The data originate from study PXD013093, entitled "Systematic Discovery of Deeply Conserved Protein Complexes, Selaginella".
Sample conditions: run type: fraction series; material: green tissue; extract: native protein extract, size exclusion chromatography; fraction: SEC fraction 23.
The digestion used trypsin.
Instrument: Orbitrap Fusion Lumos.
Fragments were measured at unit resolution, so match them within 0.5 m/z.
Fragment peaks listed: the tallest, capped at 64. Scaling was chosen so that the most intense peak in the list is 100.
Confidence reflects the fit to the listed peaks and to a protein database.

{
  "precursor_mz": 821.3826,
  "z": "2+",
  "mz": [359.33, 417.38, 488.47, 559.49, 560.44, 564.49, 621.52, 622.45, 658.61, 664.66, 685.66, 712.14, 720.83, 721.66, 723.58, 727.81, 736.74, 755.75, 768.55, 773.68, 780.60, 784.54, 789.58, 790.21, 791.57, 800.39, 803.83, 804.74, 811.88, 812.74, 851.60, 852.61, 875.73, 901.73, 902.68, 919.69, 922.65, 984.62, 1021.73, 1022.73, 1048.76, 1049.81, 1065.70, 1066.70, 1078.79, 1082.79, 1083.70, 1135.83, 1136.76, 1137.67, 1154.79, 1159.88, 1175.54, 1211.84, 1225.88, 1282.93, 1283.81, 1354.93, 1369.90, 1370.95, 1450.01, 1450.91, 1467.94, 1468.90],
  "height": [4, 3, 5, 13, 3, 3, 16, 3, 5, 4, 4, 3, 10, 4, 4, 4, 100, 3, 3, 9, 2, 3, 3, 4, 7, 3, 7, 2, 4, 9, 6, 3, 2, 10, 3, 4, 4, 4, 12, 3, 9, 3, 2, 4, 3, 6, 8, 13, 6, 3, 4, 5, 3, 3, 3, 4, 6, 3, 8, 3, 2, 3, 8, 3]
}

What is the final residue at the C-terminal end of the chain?
That is arginine (R).

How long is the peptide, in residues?
15 amino acid residues.

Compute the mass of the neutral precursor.
A neutral mass of 1640.751 Da follows from (m/z − 1.00728) × 2.

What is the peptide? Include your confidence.
NSASM[Oxidation]SFQDVAEAIR
Estimated probability: 0.99
Alternatives: n/a

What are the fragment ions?
359.33 = y3 +AIR, 488.47 = y4 +E, 559.49 = y5 +A, 658.61 = y6 +V, 773.68 = y7 +D, 901.73 = y8 +Q, 1048.76 = y9 +F, 1135.83 = y10 +S, 1282.93 = y11 +M[Oxidation], 1369.90 = y12 +S, 685.66 = y12++, 720.83 = y13++ +A, 984.62 = b9, 1083.70 = b10 +V, 1154.79 = b11 +A, 1283.81 = b12 +E, 1354.93 = b13 +A, 1467.94 = b14 +I, 723.58 = b7-H2O, 851.60 = b8-H2O, 1065.70 = b10-H2O, 1066.70 = b10-NH3, 1450.91 = b14-NH3, 812.74 = parent-H2O++, 560.44 = y5 13C, 902.68 = y8 13C, 1049.81 = y9 13C, 1370.95 = y12 13C, 1468.90 = b14 13C

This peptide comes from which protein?
Uncharacterized protein (SELMODRAFT_106195, D8S1K9), residues 251 to 265; the same sequence is also encoded elsewhere (other genes: 1).

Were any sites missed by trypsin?
None present.